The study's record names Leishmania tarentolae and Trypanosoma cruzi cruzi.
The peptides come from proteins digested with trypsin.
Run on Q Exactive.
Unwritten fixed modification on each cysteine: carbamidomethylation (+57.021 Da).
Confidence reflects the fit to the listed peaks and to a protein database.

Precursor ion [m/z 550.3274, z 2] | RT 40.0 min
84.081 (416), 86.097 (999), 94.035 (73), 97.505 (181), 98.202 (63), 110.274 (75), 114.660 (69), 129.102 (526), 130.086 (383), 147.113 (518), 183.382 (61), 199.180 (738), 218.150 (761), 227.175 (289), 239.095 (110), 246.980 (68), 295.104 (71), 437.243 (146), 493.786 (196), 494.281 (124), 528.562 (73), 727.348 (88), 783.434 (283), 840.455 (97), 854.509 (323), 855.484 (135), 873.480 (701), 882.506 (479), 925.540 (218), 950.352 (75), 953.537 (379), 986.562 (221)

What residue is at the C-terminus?
K, that is, lysine.

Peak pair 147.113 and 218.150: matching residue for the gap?
The spacing comes out at 71.037. That corresponds to alanine (A), residue mass 71.037.

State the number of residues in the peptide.
10 residues in total.

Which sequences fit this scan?
1. LLAEREAVAK, 0.99

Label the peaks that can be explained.
- 86.10: immonium L/I
- 218.15: y2+
- 199.18: a2+
- 873.48: y8+
- 129.10: y1-H2O+
- 147.11: y1+
- 882.51: b8+
- 84.08: immonium K-NH3
- 130.09: y1-NH3+
- 953.54: b9+
- 854.51: a8+
- 227.18: b2+
- 783.43: b7+
- 986.56: y9+
- 925.54: a9+
- 493.79: y9++
- 437.24: y8++

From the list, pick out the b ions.
b2, b7, b8 and b9.

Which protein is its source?
Letm1 RBD domain-containing protein (C4B63_43g160, A0A2V2V793, Trypanosoma cruzi), residues 374 to 383; number of other genes with the same peptide: 2.